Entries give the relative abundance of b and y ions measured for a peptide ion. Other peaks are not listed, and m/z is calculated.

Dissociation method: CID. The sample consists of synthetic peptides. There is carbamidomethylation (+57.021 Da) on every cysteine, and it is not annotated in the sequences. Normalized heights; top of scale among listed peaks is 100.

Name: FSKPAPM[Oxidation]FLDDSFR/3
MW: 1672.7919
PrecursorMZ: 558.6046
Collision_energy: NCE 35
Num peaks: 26
235.108 4 b2
314.676 4 b6++
322.187 2 y2
363.203 14 b3
376.682 9 y6++
388.194 33 b7++
409.219 7 y3
450.217 13 y7++
461.728 33 b8++
518.270 35 b9++
524.246 20 y4
531.293 19 b5
572.261 37 y9++
575.784 11 b10++
628.345 2 b6
633.297 8 b11++
639.273 100 y5
656.306 25 y11++
676.813 2 b12++
720.353 36 y12++
752.357 31 y6
763.869 25 y13++
775.381 15 b7
899.426 32 y7
922.449 12 b8
1046.461 1 y8

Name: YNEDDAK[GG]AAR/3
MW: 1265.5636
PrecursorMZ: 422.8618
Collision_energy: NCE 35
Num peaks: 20
159.100 2 y3++
175.119 9 y1
246.156 24 y2
278.114 27 b2
280.169 48 y4++
315.688 63 y5++
317.193 100 y3
373.201 27 y6++
407.156 6 b3
430.715 3 y7++
475.696 12 b7++
495.236 52 y8++
511.215 1 b8++
522.183 9 b4
552.257 60 y9++
559.331 7 y4
630.368 2 y5
637.210 20 b5
708.247 12 b6
860.422 1 y7

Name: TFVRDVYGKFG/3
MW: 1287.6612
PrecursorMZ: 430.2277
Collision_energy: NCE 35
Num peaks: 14
223.108 1 y2
249.123 14 b2
286.147 5 y5++
310.164 2 b5++
351.203 2 y3
359.698 10 b6++
408.224 11 y4
441.229 1 b7++
471.246 7 y8++
520.780 100 y9++
571.287 16 y5
594.314 8 y10++
619.320 2 b5
718.388 3 b6

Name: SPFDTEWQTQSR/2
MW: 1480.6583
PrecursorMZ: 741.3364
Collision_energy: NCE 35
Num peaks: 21
262.151 13 y2
332.160 7 b3
390.210 16 y3
447.187 31 b4
491.257 64 y4
518.246 2 y8++
548.235 11 b5
619.316 62 y5
649.294 19 y10++
677.278 35 b6
697.820 30 y11++
805.395 100 y6
863.357 18 b7
934.438 45 y7
991.416 21 b8
1035.485 45 y8
1092.463 7 b9
1150.512 38 y9
1220.522 10 b10
1297.581 17 y10
1307.554 3 b11

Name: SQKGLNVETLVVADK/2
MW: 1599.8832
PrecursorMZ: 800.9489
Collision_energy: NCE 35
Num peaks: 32
262.140 5 y2
333.177 12 y3
344.193 4 b3
401.214 3 b4
432.245 18 y4
479.254 3 b9++
514.298 14 b5
531.314 11 y5
535.796 2 b10++
585.330 2 b11++
628.341 5 b6
629.356 2 y12++
634.864 1 b12++
644.398 6 y6
670.383 3 b13++
693.404 100 y13++
727.410 15 b7
745.445 14 y7
757.433 5 y14++
856.452 7 b8
874.488 28 y8
957.500 3 b9
973.556 19 y9
1070.584 8 b10
1087.599 39 y10
1169.652 15 b11
1200.683 10 y11
1257.705 62 y12
1268.721 13 b12
1339.758 6 b13
1385.800 10 y13
1454.785 8 b14

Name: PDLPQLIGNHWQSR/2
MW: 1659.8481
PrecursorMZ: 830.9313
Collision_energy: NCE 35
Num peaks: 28
262.151 2 y2
326.171 5 b3
390.210 8 y3
499.252 1 y8++
543.291 3 b10++
551.282 7 b5
555.794 3 y9++
576.289 15 y4
619.823 5 y10++
636.330 7 b11++
664.366 18 b6
668.349 100 y11++
700.359 7 b12++
713.348 16 y5
724.891 88 y12++
743.875 6 b13++
777.451 31 b7
782.405 11 y13++
884.412 83 y7
948.515 4 b9
997.496 31 y8
1085.574 8 b10
1110.580 17 y9
1238.639 6 y10
1271.653 6 b11
1335.692 12 y11
1399.712 4 b12
1486.744 3 b13

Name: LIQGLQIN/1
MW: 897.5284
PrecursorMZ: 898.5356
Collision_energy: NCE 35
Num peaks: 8
355.234 4 b3
374.203 3 y3
412.255 17 b4
525.340 24 b5
544.309 5 y5
653.398 49 b6
672.367 22 y6
766.482 100 b7

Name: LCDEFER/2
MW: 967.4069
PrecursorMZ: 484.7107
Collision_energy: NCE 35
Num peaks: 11
175.119 2 y1
274.122 26 b2
304.162 3 y2
389.149 6 b3
428.169 18 y6++
451.230 8 y3
518.192 3 b4
580.273 9 y4
695.299 100 y5
794.303 2 b6
855.330 17 y6

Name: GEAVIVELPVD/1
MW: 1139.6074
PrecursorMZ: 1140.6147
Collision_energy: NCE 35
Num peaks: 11
443.250 2 y4
470.261 4 b5
569.329 5 b6
572.293 1 y5
671.361 3 y6
698.372 24 b7
784.445 2 y7
811.456 100 b8
908.509 4 b9
1007.577 20 b10
1083.593 2 y10

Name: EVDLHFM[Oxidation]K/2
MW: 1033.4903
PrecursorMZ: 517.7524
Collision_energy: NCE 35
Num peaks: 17
147.113 1 y1
229.118 10 b2
289.641 3 y4++
294.148 18 y2
344.145 11 b3
346.183 29 y5++
403.697 52 y6++
441.217 56 y3
444.700 3 b7++
453.231 53 y7++
457.229 5 b4
578.276 70 y4
594.288 23 b5
691.360 35 y5
741.357 9 b6
806.387 100 y6
888.392 20 b7

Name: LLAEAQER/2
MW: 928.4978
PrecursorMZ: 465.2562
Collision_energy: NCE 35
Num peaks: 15
175.119 1 y1
227.175 34 b2
298.213 7 b3
304.162 3 y2
352.172 5 y6++
408.714 5 y7++
427.255 7 b4
432.220 7 y3
498.292 3 b5
503.257 16 y4
626.351 2 b6
632.300 19 y5
703.337 100 y6
755.393 1 b7
816.421 4 y7

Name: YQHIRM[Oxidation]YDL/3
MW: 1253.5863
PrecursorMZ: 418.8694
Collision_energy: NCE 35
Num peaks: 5
132.102 3 y1
292.129 1 b2
482.239 1 y7++
504.740 3 b7++
562.253 100 b8++

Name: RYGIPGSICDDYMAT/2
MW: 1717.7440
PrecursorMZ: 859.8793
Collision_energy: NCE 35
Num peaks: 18
377.193 3 b3
490.277 32 b4
644.352 1 b6
699.311 10 b12++
715.260 2 y6
731.383 3 b7
764.832 40 b13++
800.350 100 b14++
844.468 7 b8
875.291 2 y7
988.375 1 y8
1004.498 2 b9
1119.525 2 b10
1229.481 40 y11
1234.552 2 b11
1397.615 5 b12
1399.587 1 y13
1528.656 3 b13

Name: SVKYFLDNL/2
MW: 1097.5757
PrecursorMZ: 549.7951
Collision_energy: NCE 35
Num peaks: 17
187.108 27 b2
246.145 23 y2
315.203 27 b3
361.172 41 y3
369.713 2 b6++
427.226 9 b7++
474.256 64 y4
478.266 25 b4
484.248 82 b8++
506.279 9 y8++
621.324 18 y5
625.334 68 b5
738.419 82 b6
784.388 84 y6
853.445 59 b7
912.483 100 y7
967.488 45 b8